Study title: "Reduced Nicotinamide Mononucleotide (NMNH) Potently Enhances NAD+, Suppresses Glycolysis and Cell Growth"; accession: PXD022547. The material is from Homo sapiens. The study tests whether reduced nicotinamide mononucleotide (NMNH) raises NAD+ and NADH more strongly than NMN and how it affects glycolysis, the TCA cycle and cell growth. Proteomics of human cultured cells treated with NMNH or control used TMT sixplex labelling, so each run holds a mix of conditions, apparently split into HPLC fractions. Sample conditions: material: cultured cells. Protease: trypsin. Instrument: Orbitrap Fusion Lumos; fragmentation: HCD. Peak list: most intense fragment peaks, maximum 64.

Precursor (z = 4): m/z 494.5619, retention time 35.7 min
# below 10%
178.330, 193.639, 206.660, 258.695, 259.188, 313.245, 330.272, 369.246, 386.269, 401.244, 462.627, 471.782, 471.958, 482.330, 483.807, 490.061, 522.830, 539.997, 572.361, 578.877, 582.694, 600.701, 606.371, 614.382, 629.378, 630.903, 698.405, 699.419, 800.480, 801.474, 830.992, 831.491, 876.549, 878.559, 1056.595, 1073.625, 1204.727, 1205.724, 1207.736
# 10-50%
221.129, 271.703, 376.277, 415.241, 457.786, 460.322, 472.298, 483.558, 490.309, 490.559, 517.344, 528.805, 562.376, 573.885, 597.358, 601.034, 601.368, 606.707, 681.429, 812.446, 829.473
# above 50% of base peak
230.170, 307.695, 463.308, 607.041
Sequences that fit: {"[+229.1629]-RIDTNLNK[+229.1629]VSK[+229.1629]": "99%"}
PTMs: a TMT 6/10/11-plex tag on the N-terminus, a TMT 6/10/11-plex tag on K8 and a TMT 6/10/11-plex tag on K11; Calculated mass: 1974.2194 Da; Precursor mass error: -0.5 ppm; Share of listed intensity explained: 60%; Bonds covered: 9 of 10; Source protein: Succinate dehydrogenase [ubiquinone] iron-sulfur subunit, mitochondrial (SDHB, P21912); Position in protein: 116-126; Measured neutral mass: 1974.218 Da; Order not shown by the fragments: I2-D3
Identified fragments: 376.277 y1 | 463.308 y2 | 562.376 y3 | 460.322 y4^2 | 517.344 y5^2 | 573.885 y6^2 | 630.903 y7^2 | 681.429 y8^2 | 386.269 b1 | 193.639 b1^2 | 614.382 b3 | 307.695 b3^2 | 829.473 b5 | 415.241 b5^2 | 471.782 b6^2 | 1056.595 b7 | 528.805 b7^2 | 471.958 b8^3 | 800.480 b10^2 | 482.330 b2-NH3 | 597.358 b3-NH3 | 698.405 b4-NH3 | 812.446 b5-NH3 | 801.474 a5 | 490.061 prec-H2O^4 | 490.309 prec-NH3^4 | 230.170 tag ion | 490.559 prec-NH3^4+i